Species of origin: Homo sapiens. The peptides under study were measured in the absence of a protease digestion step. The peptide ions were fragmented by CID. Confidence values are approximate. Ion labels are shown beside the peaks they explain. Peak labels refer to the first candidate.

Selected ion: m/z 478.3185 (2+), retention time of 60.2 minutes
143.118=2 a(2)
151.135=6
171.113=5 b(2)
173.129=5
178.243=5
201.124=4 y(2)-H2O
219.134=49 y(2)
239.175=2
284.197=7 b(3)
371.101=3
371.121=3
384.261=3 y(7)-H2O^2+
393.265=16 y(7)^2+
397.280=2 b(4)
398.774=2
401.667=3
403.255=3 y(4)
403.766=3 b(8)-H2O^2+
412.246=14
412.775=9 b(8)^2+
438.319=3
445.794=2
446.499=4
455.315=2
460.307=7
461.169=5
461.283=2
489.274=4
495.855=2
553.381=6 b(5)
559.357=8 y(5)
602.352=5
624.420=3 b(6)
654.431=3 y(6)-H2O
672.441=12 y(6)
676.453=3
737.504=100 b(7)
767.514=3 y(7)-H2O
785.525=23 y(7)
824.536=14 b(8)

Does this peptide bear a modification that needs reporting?
No, nothing to report.

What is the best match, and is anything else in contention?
{"AVILRALSL": "confident"}

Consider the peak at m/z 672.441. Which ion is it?
The peak at m/z 672.441 comes from y(6), that is, the last 6 residues (LRALSL), charge 1+.

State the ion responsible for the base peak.
For m/z 737.504, the assignment is b(7): the first 7 residues (AVILRAL), charge 1+.